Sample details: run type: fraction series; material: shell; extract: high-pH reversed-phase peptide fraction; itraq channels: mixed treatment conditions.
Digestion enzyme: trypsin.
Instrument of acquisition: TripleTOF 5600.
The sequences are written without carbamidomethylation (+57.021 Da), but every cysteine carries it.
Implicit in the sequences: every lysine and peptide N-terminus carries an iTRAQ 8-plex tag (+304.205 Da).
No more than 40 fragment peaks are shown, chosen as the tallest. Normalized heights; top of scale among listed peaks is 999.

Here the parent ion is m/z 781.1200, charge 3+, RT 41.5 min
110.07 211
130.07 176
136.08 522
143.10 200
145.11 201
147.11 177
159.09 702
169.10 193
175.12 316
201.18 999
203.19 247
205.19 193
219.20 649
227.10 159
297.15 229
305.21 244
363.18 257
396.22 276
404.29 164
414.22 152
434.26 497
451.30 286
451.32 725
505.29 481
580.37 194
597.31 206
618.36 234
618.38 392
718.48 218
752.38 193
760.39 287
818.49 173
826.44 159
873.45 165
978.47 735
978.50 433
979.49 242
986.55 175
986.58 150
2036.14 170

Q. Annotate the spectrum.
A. 175.12 is y1 +R | 363.18 is y3 +GM | 752.38 is y6 +LFE | 978.47 is y8 +PE | 434.26 is b1 +E | 505.29 is b2 +A | 618.38 is b3 +I | 818.49 is b5 +IS

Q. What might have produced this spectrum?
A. {"EAIISLKPELFEGMR": "99%"}

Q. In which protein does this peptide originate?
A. Mitochondrial import receptor subunit TOM40-1 (Ahy_B03g062440, A0A444ZU48), residues 32 to 46.

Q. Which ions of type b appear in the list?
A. b1, b2, b3 and b5.